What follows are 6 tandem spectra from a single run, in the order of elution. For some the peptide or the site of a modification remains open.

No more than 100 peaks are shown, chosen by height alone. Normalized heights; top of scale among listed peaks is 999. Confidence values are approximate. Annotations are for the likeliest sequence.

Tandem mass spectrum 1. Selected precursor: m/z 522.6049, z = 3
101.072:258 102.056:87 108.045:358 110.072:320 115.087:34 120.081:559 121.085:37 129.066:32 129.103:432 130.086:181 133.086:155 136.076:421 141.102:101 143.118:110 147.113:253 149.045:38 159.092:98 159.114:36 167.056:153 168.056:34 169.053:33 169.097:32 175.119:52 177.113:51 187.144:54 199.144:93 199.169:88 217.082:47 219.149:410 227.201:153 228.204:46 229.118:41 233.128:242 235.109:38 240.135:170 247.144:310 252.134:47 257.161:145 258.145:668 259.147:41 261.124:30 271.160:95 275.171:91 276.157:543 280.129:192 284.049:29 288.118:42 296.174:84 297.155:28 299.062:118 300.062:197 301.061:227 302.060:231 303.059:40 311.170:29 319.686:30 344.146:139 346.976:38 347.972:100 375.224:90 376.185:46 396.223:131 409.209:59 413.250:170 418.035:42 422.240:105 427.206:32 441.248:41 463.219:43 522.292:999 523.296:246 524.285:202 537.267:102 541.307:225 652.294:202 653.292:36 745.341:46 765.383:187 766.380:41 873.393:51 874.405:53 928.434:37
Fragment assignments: 101.072 is immonium Q, 120.081 is immonium F, 121.085 is immonium F 13C, 129.103 is y1-H2O, 130.086 is y1-NH3, 136.076 is immonium Y, 147.113 is y1, 257.161 is y2-H2O, 258.145 is y2-NH3, 259.147 is y2-NH3 13C, 271.160 is b4++, 275.171 is y2, 296.174 is b2-H2O, 297.155 is b2-NH3, 311.170 is b5-NH3++, 319.686 is b5++, 344.146 is int. LDD, 396.223 is b3-NH3, 413.250 is b3, 422.240 is y3, 524.285 is b4-NH3, 537.267 is y4, 541.307 is b4, 652.294 is y5, 653.292 is y5 13C, 765.383 is y6, 766.380 is y6 13C, 928.434 is y7
Peptide call: [+57.0215]-QKVQPYLDDFQK, probability 55% or QK[+57.0215]VQPYLDDFQK, probability 20% or something else, probability 25%
These differ only in where the modification sits.

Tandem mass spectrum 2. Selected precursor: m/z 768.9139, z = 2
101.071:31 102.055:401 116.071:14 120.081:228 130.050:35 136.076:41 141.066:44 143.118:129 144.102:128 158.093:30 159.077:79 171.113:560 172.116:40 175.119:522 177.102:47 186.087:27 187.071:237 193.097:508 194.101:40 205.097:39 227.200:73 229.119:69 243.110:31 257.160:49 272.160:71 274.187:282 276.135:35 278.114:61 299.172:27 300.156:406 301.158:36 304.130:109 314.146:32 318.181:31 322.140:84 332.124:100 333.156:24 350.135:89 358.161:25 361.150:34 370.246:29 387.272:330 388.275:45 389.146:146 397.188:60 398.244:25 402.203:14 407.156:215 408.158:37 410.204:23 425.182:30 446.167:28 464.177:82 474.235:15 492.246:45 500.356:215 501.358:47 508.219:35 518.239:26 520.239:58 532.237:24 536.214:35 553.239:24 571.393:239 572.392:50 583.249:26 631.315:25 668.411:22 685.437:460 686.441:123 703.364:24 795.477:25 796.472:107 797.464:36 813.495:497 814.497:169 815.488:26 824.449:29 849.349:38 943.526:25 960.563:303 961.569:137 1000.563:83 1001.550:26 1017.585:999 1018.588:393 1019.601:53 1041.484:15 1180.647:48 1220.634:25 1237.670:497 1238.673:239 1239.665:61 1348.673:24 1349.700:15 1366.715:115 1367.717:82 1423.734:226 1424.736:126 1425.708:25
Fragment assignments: no ion series assigned
Peptide call: unknown

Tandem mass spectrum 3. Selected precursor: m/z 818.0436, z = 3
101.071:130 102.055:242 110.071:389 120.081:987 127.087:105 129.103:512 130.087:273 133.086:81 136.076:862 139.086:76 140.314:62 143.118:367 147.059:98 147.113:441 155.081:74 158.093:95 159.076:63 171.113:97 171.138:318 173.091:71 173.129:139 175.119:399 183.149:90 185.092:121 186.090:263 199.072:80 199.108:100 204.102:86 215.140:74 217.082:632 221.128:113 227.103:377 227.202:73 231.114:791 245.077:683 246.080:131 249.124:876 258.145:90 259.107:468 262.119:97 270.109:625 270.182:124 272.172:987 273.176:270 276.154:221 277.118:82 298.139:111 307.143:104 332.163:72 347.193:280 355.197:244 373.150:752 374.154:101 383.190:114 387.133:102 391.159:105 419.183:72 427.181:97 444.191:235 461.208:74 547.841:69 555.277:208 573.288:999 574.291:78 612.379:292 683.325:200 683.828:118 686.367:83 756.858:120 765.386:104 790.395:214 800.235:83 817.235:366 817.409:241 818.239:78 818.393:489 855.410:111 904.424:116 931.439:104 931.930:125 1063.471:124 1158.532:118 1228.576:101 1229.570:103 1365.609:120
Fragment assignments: 102.055 is a1, 110.071 is immonium H, 120.081 is immonium F, 129.103 is y1-H2O, 130.087 is y1-NH3, 147.113 is y1, 249.124 is a2, 258.145 is y2-H2O, 259.107 is b2-H2O, 276.154 is y2, 277.118 is b2, 298.139 is int. PEA, 347.193 is y3, 373.150 is b3-H2O, 374.154 is b3-H2O 13C, 391.159 is b3, 427.181 is int. PEAE, 444.191 is b4-H2O, 555.277 is y5-H2O, 573.288 is y5, 574.291 is y5 13C, 683.325 is y12++, 683.828 is y12++ 13C, 686.367 is y6, 756.858 is y13++, 931.439 is y16++, 1228.576 is y11, 1229.570 is y11 13C
Peptide call: EFNAETFTFHAD[-18.0106]LC[+57.0215]TLPEAEK, probability 65% or EFNAETFTFHADLC[+57.0215]T[-18.0106]LPEAEK, probability 15% or something else, probability 20%
These differ only in where the modification sits.
Species: Canis lupus

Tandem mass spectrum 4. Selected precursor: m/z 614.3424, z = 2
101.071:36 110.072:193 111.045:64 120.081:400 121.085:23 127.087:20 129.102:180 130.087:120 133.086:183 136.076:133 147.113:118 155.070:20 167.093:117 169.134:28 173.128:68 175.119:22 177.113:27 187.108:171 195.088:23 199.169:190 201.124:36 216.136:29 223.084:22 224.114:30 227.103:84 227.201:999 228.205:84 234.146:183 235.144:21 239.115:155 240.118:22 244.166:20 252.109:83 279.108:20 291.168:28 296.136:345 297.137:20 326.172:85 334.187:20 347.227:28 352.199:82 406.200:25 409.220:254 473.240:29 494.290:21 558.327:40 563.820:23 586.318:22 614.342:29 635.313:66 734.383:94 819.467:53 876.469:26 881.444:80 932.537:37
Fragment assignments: 110.072 is immonium H, 120.081 is immonium F, 121.085 is immonium F 13C, 129.102 is y1-H2O, 130.087 is y1-NH3, 147.113 is y1, 216.136 is y2-H2O, 234.146 is y2, 296.136 is b2, 297.137 is b2 13C, 326.172 is int. PEV, 347.227 is y3, 409.220 is b3, 473.240 is int. PEVF, 494.290 is y4, 563.820 is y9++, 614.342 is p++, 635.313 is b5, 734.383 is b6, 819.467 is y7, 881.444 is b7, 932.537 is y8
Peptide call: TH[+57.0215]LPEVFLSK, probability 65% or [+57.0215]-THLPEVFLSK, probability 5% or something else, probability 30%
These differ only in where the modification sits.

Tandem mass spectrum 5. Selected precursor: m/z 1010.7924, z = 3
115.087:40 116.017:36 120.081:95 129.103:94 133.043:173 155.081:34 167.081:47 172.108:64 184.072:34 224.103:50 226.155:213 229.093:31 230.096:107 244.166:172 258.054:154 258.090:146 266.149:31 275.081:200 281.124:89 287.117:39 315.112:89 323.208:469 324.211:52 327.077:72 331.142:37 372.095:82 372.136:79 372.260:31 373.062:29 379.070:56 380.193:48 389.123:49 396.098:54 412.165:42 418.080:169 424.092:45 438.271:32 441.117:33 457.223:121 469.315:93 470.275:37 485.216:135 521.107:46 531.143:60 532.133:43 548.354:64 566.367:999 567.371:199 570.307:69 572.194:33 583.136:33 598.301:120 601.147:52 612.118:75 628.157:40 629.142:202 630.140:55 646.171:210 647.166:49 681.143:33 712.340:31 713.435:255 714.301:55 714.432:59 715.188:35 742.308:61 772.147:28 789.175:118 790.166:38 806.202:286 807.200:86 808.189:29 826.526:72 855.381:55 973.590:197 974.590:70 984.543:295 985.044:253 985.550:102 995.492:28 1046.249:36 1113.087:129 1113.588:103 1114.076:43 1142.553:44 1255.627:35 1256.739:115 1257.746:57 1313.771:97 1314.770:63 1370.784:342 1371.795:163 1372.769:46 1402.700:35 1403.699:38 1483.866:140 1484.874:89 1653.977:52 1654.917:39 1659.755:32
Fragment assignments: 120.081 is immonium F, 129.103 is y1-H2O, 133.043 is a1, 155.081 is int. PG, 226.155 is y2-H2O, 230.096 is int. C[+57.0215]P-CO, 244.166 is y2, 258.054 is b2-NH3, 258.090 is int. C[+57.0215]P, 275.081 is b2, 315.112 is int. C[+57.0215]PG, 323.208 is int. PPK, 324.211 is int. PPK 13C, 331.142 is int. C[+57.0215]GL, 372.095 is int. NC[+57.0215]N[-17.0265], 372.136 is int. NC[+57.0215]P, 372.260 is y3, 412.165 is int. PC[+57.0215]PG, 418.080 is b3-NH3, 469.315 is y4, 470.275 is int. FPPK, 485.216 is int. PGC[+57.0215]GL, 532.133 is b4, 566.367 is y5, 567.371 is y5 13C, 572.194 is int. PC[+57.0215]PGC[+57.0215], 598.301 is int. PGC[+57.0215]GLL, 628.157 is b5-H2O, 629.142 is b5-NH3, 630.140 is b5-NH3 13C, 646.171 is b5, 713.435 is y6, 714.432 is y6 13C, 789.175 is b6-NH3, 806.202 is b6, 807.200 is b6 13C, 826.526 is y7, 973.590 is y8, 974.590 is y8 13C, 984.543 is y19++, 985.044 is y19++ 13C, 985.550 is y19++ 13C2, 1046.249 is b8-NH3, 1113.087 is y21++, 1113.588 is y21++ 13C, 1256.739 is y11, 1257.746 is y11 13C, 1313.771 is y12, 1314.770 is y12 13C, 1370.784 is y13, 1371.795 is y13 13C, 1483.866 is y14, 1484.874 is y14 13C, 1653.977 is y16
Peptide call: C[+57.0215]NC[+57.0215]N[-17.0265]NC[+57.0215]PC[+57.0215]PGC[+57.0215]GLLGGPSVFIFPPKPK, probability 30% or C[+57.0215]NC[+57.0215]NN[-17.0265]C[+57.0215]PC[+57.0215]PGC[+57.0215]GLLGGPSVFIFPPKPK, probability 30% or C[+57.0215]N[-17.0265]C[+57.0215]NNC[+57.0215]PC[+57.0215]PGC[+57.0215]GLLGGPSVFIFPPKPK, probability 15% or something else, probability 25%
These differ only in where the modification sits.

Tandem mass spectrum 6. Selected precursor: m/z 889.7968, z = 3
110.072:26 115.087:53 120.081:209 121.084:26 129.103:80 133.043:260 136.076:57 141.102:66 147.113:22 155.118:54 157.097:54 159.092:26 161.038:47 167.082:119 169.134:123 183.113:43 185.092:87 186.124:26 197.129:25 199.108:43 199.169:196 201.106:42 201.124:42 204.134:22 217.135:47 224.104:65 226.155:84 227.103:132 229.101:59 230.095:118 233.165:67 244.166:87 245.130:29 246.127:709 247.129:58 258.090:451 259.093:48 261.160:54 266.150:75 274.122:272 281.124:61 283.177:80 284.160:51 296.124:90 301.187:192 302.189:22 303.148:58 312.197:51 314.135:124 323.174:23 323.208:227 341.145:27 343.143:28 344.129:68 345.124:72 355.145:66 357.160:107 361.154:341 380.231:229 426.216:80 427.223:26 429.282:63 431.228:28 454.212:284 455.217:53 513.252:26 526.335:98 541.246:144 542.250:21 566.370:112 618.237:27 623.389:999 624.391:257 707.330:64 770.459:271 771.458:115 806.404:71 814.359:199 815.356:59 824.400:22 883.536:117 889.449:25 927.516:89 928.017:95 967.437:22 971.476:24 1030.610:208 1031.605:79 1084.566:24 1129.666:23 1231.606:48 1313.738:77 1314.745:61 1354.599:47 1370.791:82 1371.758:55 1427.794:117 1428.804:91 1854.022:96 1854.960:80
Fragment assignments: 120.081 is immonium F, 121.084 is immonium F 13C, 133.043 is a1, 157.097 is int. SP-CO, 167.082 is int. SP-H2O, 169.134 is int. PV-CO, 183.113 is int. IS-H2O, 185.092 is int. SP, 186.124 is y1-H2O, 197.129 is int. PV, 199.108 is int. PE-CO, 201.124 is int. IS, 204.134 is y1, 217.135 is int. FP-CO, 226.155 is int. PK, 227.103 is int. PE, 230.095 is int. PC[+57.0215]-CO, 233.165 is int. FI-CO, 245.130 is int. FP, 246.127 is a2, 247.129 is a2 13C, 258.090 is int. PC[+57.0215], 259.093 is int. PC[+57.0215] 13C, 261.160 is int. FI, 274.122 is b2, 283.177 is y2-H2O, 284.160 is y2-NH3, 296.124 is int. PES-H2O, 301.187 is y2, 302.189 is y2 13C, 312.197 is y5++, 314.135 is int. PES, 323.208 is int. PPK, 343.143 is b3-H2O, 345.124 is int. SPC[+57.0215], 355.145 is int. PC[+57.0215]P, 357.160 is int. C[+57.0215]PV, 361.154 is b3, 429.282 is y3, 431.228 is int. PSVF, 454.212 is int. PC[+57.0215]PV, 455.217 is int. PC[+57.0215]PV 13C, 526.335 is y4, 618.237 is b5, 623.389 is y5, 624.391 is y5 13C, 770.459 is y6, 771.458 is y6 13C, 814.359 is b7, 815.356 is b7 13C, 883.536 is y7, 927.516 is y17++, 928.017 is y17++ 13C, 1030.610 is y8, 1031.605 is y8 13C, 1129.666 is y9, 1354.599 is b13, 1370.791 is y12, 1427.794 is y13, 1428.804 is y13 13C, 1854.022 is y17
Peptide call: C[+57.0215]ISPC[+57.0215]PVPESLGGPSVFIFPPKPK[+57.0215], probability 40% or C[+57.0215]ISPC[+57.0215]PVPESLGGPSVFIFPPK[+57.0215]PK, probability 20% or something else, probability 40%
These differ only in where the modification sits.

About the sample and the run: Organism(s): Canis lupus familiaris. Peptides were generated by digestion with trypsin. Instrument used: Q Exactive.